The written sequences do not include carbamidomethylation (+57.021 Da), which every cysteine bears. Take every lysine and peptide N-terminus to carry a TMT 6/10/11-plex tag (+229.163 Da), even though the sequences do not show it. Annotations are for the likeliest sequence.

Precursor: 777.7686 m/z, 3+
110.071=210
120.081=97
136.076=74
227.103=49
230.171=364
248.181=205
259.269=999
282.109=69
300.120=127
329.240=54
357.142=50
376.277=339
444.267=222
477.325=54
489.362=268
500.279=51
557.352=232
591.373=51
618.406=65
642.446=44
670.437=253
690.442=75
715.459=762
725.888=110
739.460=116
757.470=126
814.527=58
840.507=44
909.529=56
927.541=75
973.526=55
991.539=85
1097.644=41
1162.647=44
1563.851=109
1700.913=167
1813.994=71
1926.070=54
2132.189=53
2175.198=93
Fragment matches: [(227.103, "int. PE"), (230.171, "whole tag"), (282.109, "int. PSD-H2O"), (300.120, "int. PSD"), (329.240, "b1"), (357.142, "int. GPSD"), (376.277, "y1"), (444.267, "b2"), (489.362, "y2"), (500.279, "y7-NH3++"), (557.352, "b3"), (618.406, "y3"), (642.446, "a4"), (670.437, "b4"), (715.459, "y4"), (739.460, "b5-H2O"), (757.470, "b5"), (814.527, "y5"), (840.507, "b6-CH4SO"), (927.541, "b7-CH4SO"), (973.526, "b7-H2O"), (991.539, "b7"), (1097.644, "b9-CH4SO")]
Suggested sequence: VDIISM[Oxidation]SLGGPSDVPELK
Assignment confidence: firm, 99%
Next best: n/a
PTMs: oxidation on M6
Molecular formula: C97[13C]8H177N21[15N]2O33S
Monoisotopic mass: 2330.2809 Da
Error: +1.3 ppm
Bonds covered: 11 of 17
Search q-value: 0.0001
From protein: Major intracellular serine protease (isp, P11018)
Residues: 143-160
Species: Bacillus subtilis

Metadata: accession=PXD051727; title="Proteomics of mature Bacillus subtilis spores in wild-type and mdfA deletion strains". Sample species: Bacillus subtilis PY79. Sample conditions: strain: PY79; material: mature spores; extract: high pH reversed-phase peptide fraction; fraction: 5. Enzymatic digestion was performed using trypsin. The measurements were made on Orbitrap Fusion.